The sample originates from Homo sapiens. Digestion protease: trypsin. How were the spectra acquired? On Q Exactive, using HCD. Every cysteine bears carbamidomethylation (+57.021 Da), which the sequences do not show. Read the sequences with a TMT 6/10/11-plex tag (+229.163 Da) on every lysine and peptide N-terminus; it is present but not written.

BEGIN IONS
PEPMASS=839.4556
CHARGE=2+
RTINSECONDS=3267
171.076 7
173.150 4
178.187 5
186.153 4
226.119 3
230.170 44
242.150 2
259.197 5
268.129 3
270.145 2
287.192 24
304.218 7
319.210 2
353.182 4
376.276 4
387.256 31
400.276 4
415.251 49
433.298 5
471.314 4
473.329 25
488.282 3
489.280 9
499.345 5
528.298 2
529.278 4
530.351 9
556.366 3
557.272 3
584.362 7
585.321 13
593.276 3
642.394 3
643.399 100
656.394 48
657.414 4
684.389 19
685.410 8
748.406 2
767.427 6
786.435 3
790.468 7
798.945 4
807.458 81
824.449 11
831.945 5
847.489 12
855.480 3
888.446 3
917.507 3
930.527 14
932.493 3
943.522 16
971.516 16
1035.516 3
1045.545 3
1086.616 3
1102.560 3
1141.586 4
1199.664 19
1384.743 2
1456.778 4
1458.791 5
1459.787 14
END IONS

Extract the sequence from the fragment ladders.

Precursor m/z 839.4556 at 2+ works out to 1676.897 Da neutral mass.

From the C-terminus, the y series, with water plus one proton (19.018) as its origin:
y1 376.276: +357.258 = K(+229.16)
y2 473.329: +97.053 = P
y3 530.351: +57.022 = G
y4 643.399: +113.048 = P(+15.99)
y5 790.468: +147.069 = F
y6 847.489: +57.021 = G
Going from the last y ion to the whole peptide (MH+): 830.41 = a gap that this step does not resolve

b ladder, read from the N-terminal end, beginning with a proton (1.007):
b1 287.192: +286.185 = G with the terminal +229.16
b2 415.251: +128.059 = Q
b3 528.298: +113.047 = P(+15.99)
b4 585.321: +57.023 = G
b5 684.389: +99.068 = V
b7 888.446: +204.057 = a gap that fits G + M(+15.99) (order open)
b8 1035.516: +147.070 = F

Joining the ladders at b 684.389 and y 847.489: 147.03 = M(+15.99)

The match is GQP[Oxidation]GVM[Oxidation]GFP[Oxidation]GPK (calculated mass 1676.896 Da).

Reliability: good
Ion assignments: 643.40 is y4+; 807.46 is p-CH4SO++; 415.25 is b2+; 656.39 is a5+; 230.17 is intact tag; 387.26 is a2+; 473.33 is y2+; 287.19 is b1+; 684.39 is b5+; 1199.66 is y10-CH4SO+; 971.52 is b8-CH4SO+; 930.53 is y7-CH4SO+; 585.32 is b4+; 847.49 is y6+; 824.45 is b7-CH4SO+; 530.35 is y3+; 171.08 is internal P[Oxidation]G; 790.47 is y5+; 767.43 is b6-CH4SO+; 259.20 is a1+; 1141.59 is b10-CH4SO+; 376.28 is y1+; 1035.52 is b8+; 268.13 is internal P[Oxidation]GP; 888.45 is b7+; 1086.62 is y9-CH4SO+; 270.15 is internal P[Oxidation]GV; 528.30 is b3+